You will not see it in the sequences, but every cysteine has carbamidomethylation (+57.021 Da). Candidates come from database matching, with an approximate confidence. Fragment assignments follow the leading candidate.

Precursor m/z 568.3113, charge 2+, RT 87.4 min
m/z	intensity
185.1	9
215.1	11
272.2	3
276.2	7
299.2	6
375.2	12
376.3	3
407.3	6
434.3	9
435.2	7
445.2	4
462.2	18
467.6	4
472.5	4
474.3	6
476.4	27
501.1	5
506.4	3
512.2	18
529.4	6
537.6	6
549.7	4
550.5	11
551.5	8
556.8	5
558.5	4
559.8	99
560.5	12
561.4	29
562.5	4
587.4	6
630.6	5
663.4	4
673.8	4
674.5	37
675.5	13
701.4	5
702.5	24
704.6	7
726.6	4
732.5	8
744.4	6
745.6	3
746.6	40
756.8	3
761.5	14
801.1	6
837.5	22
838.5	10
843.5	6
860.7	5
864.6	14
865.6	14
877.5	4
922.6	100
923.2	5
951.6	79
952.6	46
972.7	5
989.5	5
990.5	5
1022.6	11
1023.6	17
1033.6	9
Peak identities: y2 = 276.2; y3 = 375.2; y4 = 561.4; y5 = 674.5; y6 = 837.5; y7 = 951.6; y7^2 = 476.4; y8 = 1022.6; b2 = 185.1; b3 = 299.2; b4 = 462.2; b6 = 761.5; b8 = 989.5; b4-17 = 445.2; b6-17 = 744.4; b7-17 = 843.5; a4 = 434.3; precursor-18^2 = 559.8; y3 isotope = 376.3; y4 isotope = 562.5; y5 isotope = 675.5; b6-17 isotope = 745.6; y6 isotope = 838.5; y7 isotope = 952.6
Leading candidate: LANYLWVEK - secure
Modifications: none; Calculated monoisotopic mass: 1134.6073 Da; Error: +0.6 ppm; Matched intensity: 53%; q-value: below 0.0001; Protein: Glycine cleavage system H-like protein (SAV0324, A0A0H3JT43); Taxon: Staphylococcus aureus; Observed mass: 1134.608 Da; Order not shown by the fragments: none

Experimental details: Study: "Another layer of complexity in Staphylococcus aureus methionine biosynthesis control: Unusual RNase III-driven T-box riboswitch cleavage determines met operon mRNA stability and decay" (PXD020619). The specimen is from Staphylococcus aureus subsp. aureus str. Newman. Cleavage enzyme: trypsin. Fragment ions were generated by CID. Low-resolution MS/MS; allow 0.5 m/z on fragment masses.